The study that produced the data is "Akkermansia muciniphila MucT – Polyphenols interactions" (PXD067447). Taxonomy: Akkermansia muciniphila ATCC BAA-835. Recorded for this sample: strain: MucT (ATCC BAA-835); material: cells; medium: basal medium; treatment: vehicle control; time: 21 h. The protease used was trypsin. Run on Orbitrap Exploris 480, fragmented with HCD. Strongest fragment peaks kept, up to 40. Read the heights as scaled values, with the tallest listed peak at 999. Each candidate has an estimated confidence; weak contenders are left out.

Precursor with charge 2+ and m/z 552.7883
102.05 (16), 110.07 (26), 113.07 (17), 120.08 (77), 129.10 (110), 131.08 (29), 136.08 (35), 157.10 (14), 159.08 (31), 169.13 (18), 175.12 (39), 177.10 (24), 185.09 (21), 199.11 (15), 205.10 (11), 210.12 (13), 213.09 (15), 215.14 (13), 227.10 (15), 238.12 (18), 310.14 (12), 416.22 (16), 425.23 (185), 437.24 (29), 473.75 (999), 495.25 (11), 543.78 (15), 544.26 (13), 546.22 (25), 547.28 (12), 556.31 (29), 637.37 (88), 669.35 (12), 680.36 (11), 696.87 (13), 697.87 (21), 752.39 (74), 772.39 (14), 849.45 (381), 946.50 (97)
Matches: {"GTPPDSYVLR": "99%"}
Modifications: none
Monoisotopic mass: 1103.5611 Da
Precursor error: +0.8 ppm
Share of listed intensity explained: 79%
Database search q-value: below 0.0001
From protein: Uncharacterized protein (Amuc_0826, B2UQC4)
Organism: Akkermansia muciniphila
Observed mass: 1103.562 Da
Residues the ladder does not order: G1-T2, S6-L9
Fragment assignments: 131.08 a2 | 136.08 imm. Y | 159.08 b2 | 175.12 y1 | 185.09 PD-CO internal | 199.11 TP internal | 213.09 PD internal | 238.12 b3-H2O | 310.14 PPD internal | 416.22 y7-H2O(2+) | 425.23 y7(2+) | 473.75 y8(2+) | 543.78 precursor-H2O(2+) | 637.37 y5 | 752.39 y6 | 849.45 y7 | 946.50 y8